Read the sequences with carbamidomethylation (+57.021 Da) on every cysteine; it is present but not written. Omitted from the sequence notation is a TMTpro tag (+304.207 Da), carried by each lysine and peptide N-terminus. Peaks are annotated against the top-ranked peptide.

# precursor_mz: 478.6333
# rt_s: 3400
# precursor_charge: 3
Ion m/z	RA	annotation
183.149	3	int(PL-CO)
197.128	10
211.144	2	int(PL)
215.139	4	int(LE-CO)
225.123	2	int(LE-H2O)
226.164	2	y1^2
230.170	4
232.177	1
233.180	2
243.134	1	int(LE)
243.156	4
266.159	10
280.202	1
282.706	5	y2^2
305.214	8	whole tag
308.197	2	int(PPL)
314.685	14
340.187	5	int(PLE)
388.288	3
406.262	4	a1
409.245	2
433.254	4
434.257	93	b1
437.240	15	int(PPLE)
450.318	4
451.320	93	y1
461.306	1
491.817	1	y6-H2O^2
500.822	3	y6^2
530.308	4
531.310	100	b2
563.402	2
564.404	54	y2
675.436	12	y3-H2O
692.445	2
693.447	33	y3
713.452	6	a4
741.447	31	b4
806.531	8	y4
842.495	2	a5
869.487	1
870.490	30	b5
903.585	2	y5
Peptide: EPPLELK
Certainty: near certain, 99%
PTMs: only the fixed ones
Elemental formula: C54[13C]14H114N10[15N]4O18
Calculated monoisotopic mass: 1432.8787 Da
Error: -0.4 ppm
Intensity explained: 88%
Bond coverage: 6 of 6
Protein match: Actin-related protein 2/3 complex subunit 2 (Arpc2, Q9CVB6)
Protein positions: 204-210

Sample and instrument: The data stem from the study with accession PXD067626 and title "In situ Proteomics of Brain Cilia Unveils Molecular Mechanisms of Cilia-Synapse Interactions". Sample organism: Mus musculus. The sample: extract: streptavidin-enriched biotinylated proteins; fraction: fraction 5. For digestion, trypsin was used. Tandem mass spectra were obtained by HCD.